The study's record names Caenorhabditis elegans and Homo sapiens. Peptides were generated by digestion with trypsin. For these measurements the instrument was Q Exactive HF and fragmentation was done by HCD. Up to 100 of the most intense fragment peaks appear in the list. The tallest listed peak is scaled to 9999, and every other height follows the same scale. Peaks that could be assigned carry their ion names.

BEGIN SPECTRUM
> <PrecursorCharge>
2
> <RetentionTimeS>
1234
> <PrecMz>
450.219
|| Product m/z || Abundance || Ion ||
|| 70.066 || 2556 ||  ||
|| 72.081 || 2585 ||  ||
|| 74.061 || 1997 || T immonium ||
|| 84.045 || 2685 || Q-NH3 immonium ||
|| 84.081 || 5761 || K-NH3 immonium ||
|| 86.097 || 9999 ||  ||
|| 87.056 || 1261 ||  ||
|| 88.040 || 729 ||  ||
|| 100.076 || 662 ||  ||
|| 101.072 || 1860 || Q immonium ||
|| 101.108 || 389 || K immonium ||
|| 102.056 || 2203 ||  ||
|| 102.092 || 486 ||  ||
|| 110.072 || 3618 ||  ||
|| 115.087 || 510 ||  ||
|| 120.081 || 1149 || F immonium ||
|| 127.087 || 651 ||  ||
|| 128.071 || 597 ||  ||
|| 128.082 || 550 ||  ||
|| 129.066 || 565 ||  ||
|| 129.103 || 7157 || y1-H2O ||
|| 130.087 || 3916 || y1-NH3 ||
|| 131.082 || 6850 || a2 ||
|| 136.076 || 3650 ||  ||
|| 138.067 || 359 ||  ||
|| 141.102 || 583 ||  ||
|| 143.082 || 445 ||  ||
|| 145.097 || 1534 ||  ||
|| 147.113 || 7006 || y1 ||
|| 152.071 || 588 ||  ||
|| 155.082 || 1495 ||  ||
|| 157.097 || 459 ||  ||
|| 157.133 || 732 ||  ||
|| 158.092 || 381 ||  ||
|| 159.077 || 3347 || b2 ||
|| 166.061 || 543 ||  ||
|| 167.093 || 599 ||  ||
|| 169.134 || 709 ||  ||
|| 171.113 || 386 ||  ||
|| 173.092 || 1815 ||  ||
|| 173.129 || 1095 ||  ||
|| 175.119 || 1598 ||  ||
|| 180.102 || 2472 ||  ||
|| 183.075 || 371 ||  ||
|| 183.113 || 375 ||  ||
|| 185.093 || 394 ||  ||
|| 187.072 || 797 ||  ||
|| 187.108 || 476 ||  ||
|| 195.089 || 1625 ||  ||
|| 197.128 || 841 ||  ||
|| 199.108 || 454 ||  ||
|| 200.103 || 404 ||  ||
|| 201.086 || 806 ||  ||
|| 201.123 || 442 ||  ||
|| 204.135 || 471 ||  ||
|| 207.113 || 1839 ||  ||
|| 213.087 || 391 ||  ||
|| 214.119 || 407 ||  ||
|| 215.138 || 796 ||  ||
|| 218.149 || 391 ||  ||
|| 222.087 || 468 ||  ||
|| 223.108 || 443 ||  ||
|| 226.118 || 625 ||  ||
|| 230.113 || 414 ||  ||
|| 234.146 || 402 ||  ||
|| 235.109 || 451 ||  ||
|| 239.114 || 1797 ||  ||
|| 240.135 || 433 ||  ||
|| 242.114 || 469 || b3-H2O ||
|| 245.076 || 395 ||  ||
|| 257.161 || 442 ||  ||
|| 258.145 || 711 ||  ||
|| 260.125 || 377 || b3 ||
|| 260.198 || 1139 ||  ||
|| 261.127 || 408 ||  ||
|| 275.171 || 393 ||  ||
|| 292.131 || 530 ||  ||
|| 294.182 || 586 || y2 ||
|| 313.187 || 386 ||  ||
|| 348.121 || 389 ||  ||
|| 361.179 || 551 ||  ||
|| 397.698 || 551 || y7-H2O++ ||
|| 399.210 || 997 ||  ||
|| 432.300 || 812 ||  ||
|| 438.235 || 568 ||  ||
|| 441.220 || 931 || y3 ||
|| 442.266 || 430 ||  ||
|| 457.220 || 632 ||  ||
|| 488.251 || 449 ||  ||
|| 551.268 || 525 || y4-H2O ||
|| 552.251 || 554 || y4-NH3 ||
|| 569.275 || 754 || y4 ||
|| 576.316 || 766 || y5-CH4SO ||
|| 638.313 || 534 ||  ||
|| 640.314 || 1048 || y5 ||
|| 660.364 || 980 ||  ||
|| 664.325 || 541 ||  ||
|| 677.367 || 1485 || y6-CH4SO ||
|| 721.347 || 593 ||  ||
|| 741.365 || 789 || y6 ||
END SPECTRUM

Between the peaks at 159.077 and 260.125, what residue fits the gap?
It works out to 101.048, which fits threonine (T) (residue mass 101.048).

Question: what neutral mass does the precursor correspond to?
(m/z − 1.00728) × 2 = 898.423 Da.

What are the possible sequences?
SATAQM(ox)FK (prob. 99%)

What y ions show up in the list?
y1, y2, y3, y4, y5 and y6.

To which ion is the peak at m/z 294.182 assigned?
m/z 294.182 is labelled y2, which refers to the last 2 residues (FK), charge 1+.

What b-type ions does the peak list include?
b2 and b3.